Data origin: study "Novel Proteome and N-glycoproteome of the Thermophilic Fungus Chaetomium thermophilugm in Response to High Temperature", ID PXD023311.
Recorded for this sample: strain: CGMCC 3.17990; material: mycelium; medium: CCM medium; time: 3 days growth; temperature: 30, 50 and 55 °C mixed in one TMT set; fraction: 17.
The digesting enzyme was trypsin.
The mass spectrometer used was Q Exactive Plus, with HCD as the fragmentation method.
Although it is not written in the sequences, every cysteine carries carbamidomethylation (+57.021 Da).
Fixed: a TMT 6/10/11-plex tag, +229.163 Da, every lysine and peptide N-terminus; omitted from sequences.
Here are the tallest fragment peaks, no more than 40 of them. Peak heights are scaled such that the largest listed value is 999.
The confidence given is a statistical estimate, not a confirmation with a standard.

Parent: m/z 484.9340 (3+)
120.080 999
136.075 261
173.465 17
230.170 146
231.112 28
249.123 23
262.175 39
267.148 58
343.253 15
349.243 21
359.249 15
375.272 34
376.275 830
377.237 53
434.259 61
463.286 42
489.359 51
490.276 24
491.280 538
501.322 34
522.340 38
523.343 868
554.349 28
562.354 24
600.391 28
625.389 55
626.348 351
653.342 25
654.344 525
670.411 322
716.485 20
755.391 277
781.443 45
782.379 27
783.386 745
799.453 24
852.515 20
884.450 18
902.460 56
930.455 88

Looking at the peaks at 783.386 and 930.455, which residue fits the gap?
The difference is 147.069, which corresponds to phenylalanine (F), residue mass 147.068.

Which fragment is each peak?
376.28: y1
523.34: y2
262.18: y2++
670.41: y3
799.45: y4
377.24: b1
434.26: b2
491.28: b3
654.34: b4
783.39: b5
930.46: b6
359.25: y1-NH3
781.44: y4-H2O
349.24: a1
463.29: a3
626.35: a4
755.39: a5
902.46: a6
120.08: imm(F)
136.08: imm(Y)
230.17: intact tag

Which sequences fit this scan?
FGGYEFFK
Confidence: 99%

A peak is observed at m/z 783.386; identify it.
You are looking at b5 at m/z 783.386, which corresponds to the first 5 residues (FGGYE), charge 1+.